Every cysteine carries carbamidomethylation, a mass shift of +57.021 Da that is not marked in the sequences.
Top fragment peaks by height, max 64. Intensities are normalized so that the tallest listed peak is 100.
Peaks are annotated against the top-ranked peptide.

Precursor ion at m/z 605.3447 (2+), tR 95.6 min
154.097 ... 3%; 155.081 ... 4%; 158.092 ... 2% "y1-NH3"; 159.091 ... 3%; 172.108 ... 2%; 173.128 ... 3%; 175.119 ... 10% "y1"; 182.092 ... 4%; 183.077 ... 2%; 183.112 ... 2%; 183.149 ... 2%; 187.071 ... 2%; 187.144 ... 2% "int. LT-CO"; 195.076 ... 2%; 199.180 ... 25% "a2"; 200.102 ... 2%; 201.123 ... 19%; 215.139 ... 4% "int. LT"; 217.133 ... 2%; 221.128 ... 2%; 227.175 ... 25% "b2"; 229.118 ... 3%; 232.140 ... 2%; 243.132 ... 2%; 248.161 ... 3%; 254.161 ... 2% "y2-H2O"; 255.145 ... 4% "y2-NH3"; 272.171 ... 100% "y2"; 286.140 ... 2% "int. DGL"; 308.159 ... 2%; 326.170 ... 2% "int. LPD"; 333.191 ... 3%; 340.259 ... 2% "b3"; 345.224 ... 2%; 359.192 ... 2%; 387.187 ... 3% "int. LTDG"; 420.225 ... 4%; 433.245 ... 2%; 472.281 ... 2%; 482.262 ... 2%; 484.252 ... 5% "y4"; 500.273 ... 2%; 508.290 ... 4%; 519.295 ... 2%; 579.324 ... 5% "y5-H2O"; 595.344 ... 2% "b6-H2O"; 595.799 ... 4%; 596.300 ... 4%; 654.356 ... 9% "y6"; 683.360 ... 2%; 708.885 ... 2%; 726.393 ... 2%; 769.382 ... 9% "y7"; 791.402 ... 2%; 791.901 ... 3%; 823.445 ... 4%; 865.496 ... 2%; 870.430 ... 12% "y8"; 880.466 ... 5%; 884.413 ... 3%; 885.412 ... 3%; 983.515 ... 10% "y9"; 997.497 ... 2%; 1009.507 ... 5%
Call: LLLTDGLPDPR 99%
Elemental formula: C54H92N14O17
Precursor mass error: -1.4 ppm
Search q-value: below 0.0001
Protein: Bifunctional purine biosynthesis protein PurH (purH, Q5LN38)
Protein positions: 356-366
Order taken from the database: G6-L7, P8-D9
Further peaks fit a co-eluting peptide: QAEGPFAYLGR (2+), giving 200.102 = b2 | 232.140 = y2 | 345.224 = y3 | 508.290 = y4 | 726.393 = y6 | 823.445 = y7 | 880.466 = y8 | 1009.507 = y9

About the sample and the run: Species in the dataset: Alteromonas macleodii and Ruegeria pomeroyi DSS-3. The sample: strain: DSS-3; material: cells; medium: acetate. Proteins were subjected to digestion with trypsin. Spectra from Orbitrap Fusion.